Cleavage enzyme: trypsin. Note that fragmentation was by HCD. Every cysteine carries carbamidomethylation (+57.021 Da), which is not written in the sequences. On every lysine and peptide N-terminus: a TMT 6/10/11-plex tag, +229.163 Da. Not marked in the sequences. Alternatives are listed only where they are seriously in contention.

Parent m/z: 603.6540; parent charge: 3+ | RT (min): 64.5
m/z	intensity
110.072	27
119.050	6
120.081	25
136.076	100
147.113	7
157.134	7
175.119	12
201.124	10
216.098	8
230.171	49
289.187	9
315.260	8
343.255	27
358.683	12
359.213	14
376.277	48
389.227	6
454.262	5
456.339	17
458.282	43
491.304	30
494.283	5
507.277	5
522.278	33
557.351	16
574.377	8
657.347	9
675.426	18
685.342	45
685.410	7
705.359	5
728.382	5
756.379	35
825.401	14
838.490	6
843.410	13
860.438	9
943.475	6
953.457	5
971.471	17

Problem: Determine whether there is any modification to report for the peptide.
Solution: Nope.

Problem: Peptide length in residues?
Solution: A total of 11 residues.

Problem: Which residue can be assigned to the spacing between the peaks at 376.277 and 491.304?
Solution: Difference 115.027, in line with aspartate (D) (residue mass 115.027).

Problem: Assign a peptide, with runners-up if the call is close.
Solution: EYYASQYALDK, probability 99%

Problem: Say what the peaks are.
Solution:
mz,ion
136.08,Y immonium
216.10,internal SQ
230.17,tag ion
359.21,b1
376.28,y1
491.30,y2
494.28,a2
522.28,b2
657.35,a3
675.43,y4
685.34,b3
728.38,a4
756.38,b4
825.40,b5-H2O
838.49,y5
843.41,b5
943.48,a6
953.46,b6-H2O
971.47,b6

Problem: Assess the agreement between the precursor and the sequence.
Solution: The calculated m/z is 603.6539, so the error is +0.2 ppm.

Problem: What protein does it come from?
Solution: Glucosidase II subunit alpha (GCS2alpha, Q7KMM4), residues 497 to 507.